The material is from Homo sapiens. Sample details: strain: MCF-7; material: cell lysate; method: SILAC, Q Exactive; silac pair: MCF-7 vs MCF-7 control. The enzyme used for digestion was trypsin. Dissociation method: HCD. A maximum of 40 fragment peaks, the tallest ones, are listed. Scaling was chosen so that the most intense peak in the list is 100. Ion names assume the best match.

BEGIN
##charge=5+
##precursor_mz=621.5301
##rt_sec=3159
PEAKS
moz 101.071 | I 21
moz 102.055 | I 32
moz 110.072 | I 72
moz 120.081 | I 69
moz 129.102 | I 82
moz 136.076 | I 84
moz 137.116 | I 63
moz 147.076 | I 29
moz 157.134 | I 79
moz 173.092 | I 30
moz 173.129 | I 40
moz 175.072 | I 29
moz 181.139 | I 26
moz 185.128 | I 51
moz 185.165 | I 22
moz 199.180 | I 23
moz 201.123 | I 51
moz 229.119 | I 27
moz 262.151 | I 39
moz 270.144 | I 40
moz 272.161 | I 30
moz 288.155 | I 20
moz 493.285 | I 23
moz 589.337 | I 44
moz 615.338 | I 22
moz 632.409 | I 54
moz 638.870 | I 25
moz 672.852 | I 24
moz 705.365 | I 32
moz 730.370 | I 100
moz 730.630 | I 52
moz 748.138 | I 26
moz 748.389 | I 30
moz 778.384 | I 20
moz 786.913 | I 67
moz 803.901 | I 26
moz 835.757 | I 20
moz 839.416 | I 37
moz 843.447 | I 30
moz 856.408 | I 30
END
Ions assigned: {"y2": 262.151, "y14++": 803.901, "y15++": 839.416, "y22+++": 835.757, "b2": 185.128, "a2": 157.134, "immonium Q": 101.071, "immonium E": 102.055}
ID: LATALQKLEEAEKAADESERGMKVIESR at M+1 - possible
Measured neutral mass: 3102.614 Da (M+1 peak)